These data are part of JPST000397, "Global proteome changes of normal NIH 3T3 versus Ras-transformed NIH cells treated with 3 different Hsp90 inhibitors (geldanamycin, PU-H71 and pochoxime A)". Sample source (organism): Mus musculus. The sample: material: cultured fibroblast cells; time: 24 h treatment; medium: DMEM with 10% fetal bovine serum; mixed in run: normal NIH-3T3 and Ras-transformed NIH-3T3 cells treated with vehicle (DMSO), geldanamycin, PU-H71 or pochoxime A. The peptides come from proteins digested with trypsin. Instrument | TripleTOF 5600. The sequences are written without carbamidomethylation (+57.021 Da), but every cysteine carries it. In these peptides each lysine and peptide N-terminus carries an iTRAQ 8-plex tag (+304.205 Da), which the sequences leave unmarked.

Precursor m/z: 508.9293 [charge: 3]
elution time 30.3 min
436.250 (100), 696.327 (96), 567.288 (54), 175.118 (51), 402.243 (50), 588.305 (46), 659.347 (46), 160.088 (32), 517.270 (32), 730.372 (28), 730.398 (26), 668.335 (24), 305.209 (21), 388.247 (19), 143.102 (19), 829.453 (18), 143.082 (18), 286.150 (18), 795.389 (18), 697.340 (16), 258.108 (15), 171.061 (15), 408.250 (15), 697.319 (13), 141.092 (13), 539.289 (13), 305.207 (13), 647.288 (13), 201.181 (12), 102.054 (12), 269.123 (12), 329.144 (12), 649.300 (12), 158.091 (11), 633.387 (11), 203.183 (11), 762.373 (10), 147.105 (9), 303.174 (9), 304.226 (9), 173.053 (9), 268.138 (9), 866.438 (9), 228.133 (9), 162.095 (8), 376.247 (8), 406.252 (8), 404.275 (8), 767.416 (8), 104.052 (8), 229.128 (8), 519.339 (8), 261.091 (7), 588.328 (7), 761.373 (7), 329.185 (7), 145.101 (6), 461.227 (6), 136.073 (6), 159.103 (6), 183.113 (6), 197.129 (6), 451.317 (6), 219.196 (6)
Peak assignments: 102.054 (immonium E) | 104.052 (immonium M) | 143.082 (internal-AA) | 158.091 (y1-NH3) | 175.118 (y1) | 228.133 (internal-VQ) | 258.108 (internal-AAD) | 286.150 (y2-NH3) | 303.174 (y2) | 305.209 (tag ion) | 329.144 (internal-AAAD) | 402.243 (y3) | 408.250 (a1) | 436.250 (b1) | 517.270 (y4) | 539.289 (a2) | 567.288 (b2) | 588.305 (y5) | 659.347 (y6) | 668.335 (a3) | 696.327 (b3) | 730.372 (y7) | 795.389 (b4) | 829.453 (y8) | 866.438 (b5)
Best match: MMEVAAADVQR (very high, 99%)
PTMs: only the fixed ones
Formula: C56[13C]7H109N18[15N]O20S2
Calculated monoisotopic mass: 1523.7743 Da
Intensity explained: 64%
Cleavages seen: 10 of 10
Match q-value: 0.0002
Precursor neutral mass: 1523.766 Da
Order not fixed by the main ion series: none